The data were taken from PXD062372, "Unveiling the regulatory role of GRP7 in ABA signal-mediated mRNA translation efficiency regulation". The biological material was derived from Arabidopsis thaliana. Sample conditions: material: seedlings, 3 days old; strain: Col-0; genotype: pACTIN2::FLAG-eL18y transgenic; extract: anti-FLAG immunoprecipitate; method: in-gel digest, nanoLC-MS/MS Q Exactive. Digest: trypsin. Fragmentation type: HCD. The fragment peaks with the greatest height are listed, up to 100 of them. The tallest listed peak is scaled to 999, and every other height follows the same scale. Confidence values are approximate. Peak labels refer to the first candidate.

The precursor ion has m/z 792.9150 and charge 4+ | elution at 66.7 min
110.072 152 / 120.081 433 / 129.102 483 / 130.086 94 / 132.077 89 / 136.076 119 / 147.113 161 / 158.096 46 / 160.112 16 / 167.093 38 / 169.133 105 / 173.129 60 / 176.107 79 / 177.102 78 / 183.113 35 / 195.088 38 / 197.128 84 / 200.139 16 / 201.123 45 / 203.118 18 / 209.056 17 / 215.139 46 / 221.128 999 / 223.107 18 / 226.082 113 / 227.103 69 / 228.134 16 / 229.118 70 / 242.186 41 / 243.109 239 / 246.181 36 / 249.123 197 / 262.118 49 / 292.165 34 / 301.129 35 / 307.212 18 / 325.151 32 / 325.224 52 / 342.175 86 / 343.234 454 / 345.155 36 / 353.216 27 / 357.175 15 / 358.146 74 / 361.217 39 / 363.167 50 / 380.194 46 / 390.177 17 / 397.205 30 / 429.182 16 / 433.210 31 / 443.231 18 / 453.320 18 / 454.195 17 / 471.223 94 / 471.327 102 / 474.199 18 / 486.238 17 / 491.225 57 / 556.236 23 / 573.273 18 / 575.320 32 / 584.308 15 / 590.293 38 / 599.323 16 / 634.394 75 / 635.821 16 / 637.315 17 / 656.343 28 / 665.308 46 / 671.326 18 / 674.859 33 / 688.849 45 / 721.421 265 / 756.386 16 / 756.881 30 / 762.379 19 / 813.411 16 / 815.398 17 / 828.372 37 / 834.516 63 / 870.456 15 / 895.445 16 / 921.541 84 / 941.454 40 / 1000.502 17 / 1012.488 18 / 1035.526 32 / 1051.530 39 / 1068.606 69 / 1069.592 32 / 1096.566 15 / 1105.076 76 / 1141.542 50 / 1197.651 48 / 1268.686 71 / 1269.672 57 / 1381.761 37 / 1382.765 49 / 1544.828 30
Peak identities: 147.113: y1 +K | 246.181: y2 +V | 343.234: y3 +P | 471.327: y4 +K | 634.394: y5 +Y | 721.421: y6 +S | 361.217: y6^2 | 834.516: y7 +I | 921.541: y8 +S | 1068.606: y9 +F | 1197.651: y10 +E | 599.323: y10^2 | 1268.686: y11 +A | 1381.761: y12 +L | 1544.828: y13 +Y | 1105.076: y19^2 | 249.123: b2 +TF | 363.167: b3 +N | 491.225: b4 +Q | 590.293: b5 +V | 129.102: y1-H2O | 130.086: y1-NH3 | 325.224: y3-H2O | 453.320: y4-H2O | 1096.566: y19-NH3^2 | 345.155: b3-H2O | 474.199: b4-NH3 | 573.273: b5-NH3 | 815.398: b7-NH3 | 221.128: a2 | 167.093: int(GH-CO) | 169.133: int(PV-CO) | 173.129: int(SI-CO) | 183.113: int(SI-H2O) | 195.088: int(GH) | 197.128: int(PV) | 200.139: int(QV-CO) | 201.123: int(SI) | 227.103: int(PE) | 228.134: int(QV) | 229.118: int(VE) | 242.186: int(IK) | 243.109: int(NQ) | 262.118: int(FN) | 292.165: int(YK) | 301.129: int(HY) | 342.175: int(NQV) | 357.175: int(QVE) | 358.146: int(PEM) | 390.177: int(FNQ) | 471.223: int(NQVE) | 486.238: int(KPEM) | 665.308: int(PEMIGH) | 110.072: imm(H) | 120.081: imm(F) | 136.076: imm(Y) | 1382.765: y12 M+1
Possible sequences:
  TFNQVEIKPEMIGHYLAEFSISYKPVK (confidence 99%)
Modified residues: none | Molecular formula: C148H226N34O41S | Monoisotopic mass: 3167.6365 Da | Matched intensity: 80% | Backbone bonds with an ion: 18 of 26 | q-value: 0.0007